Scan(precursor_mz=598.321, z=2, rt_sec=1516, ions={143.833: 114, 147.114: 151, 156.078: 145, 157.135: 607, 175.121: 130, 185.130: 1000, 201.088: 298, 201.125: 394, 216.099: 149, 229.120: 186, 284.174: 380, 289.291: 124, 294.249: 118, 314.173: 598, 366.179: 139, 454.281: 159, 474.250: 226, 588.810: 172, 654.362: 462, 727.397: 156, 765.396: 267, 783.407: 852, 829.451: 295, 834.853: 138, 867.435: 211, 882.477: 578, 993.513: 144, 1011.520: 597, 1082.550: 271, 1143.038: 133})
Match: LAEVEAEGIHK
Certainty: 99%
Also possible: none
Modified residues: none
Elemental formula: C52H86N14O18
Calculated mass: 1194.6245 Da
Bond coverage: 8 of 10
From protein: DNA topoisomerase 2 (LOC113498195, A0A7E5W079)
Neutral mass: 1194.627 Da
Residues whose order the peaks leave open: A6-E7, G8-I9
Annotated peaks: y1+ 147.114, a2+ 157.135, b2+ 185.130, int AE 201.088, int EV-CO 201.125, int EV 229.120, y2+ 284.174, b3+ 314.173, y4+ 454.281, y6+ 654.362, y7-H2O+ 765.396, y7+ 783.407, y8+ 882.477, y9-H2O+ 993.513, y9+ 1011.520, y10+ 1082.550

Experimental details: The analysed material came from Trichoplusia ni. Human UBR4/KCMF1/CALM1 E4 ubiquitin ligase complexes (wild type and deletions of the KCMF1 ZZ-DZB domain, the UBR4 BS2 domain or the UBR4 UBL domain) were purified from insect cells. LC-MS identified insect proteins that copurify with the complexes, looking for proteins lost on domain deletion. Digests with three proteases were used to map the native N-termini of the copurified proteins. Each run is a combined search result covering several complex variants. Sample details: strain: High Five cells; material: purified recombinant human UBR4/KCMF1/CALM1 complex with copurified insect proteins; extract: HisTrap affinity and size-exclusion purification. Proteins were digested with trypsin. Peptides were fragmented with HCD and the spectra were recorded on Orbitrap Exploris 480.